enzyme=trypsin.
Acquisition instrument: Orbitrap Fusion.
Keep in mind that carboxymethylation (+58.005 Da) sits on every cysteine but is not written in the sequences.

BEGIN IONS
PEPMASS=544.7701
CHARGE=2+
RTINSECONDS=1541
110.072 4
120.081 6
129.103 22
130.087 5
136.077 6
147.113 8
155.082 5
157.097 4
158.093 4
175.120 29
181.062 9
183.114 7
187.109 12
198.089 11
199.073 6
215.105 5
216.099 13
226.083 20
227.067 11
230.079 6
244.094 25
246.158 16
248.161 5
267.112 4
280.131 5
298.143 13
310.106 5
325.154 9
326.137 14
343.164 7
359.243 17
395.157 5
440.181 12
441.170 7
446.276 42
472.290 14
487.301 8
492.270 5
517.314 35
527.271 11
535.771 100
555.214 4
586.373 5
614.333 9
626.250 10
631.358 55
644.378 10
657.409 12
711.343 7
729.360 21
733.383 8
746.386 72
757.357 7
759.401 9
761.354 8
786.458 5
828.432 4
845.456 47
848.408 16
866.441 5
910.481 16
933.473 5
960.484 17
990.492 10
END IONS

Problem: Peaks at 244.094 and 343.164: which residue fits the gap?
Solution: A gap of 99.070 fits valine (V), residue mass 99.068.

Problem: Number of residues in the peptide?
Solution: The peptide has 10 residues.

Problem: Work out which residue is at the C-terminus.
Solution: Residue: arginine (R).

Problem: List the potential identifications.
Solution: QDVDNASLAR (prob. 0.99)

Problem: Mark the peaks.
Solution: 158.093 y1-NH3 | 175.120 y1 | 187.109 int DV-CO | 215.105 int DV | 216.099 a2 | 226.083 b2-H2O | 227.067 b2-NH3 | 230.079 int DN | 244.094 b2 | 246.158 y2 | 325.154 b3-H2O | 326.137 b3-NH3 | 343.164 b3 | 359.243 y3 | 440.181 b4-H2O | 441.170 b4-NH3 | 446.276 y4 | 517.314 y5 | 535.771 prec-H2O(2+) | 555.214 b5-NH3 | 614.333 y6-NH3 | 626.250 b6-NH3 | 631.358 y6 | 729.360 y7-NH3 | 746.386 y7 | 828.432 y8-NH3 | 845.456 y8 | 960.484 y9

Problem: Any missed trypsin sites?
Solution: It has none.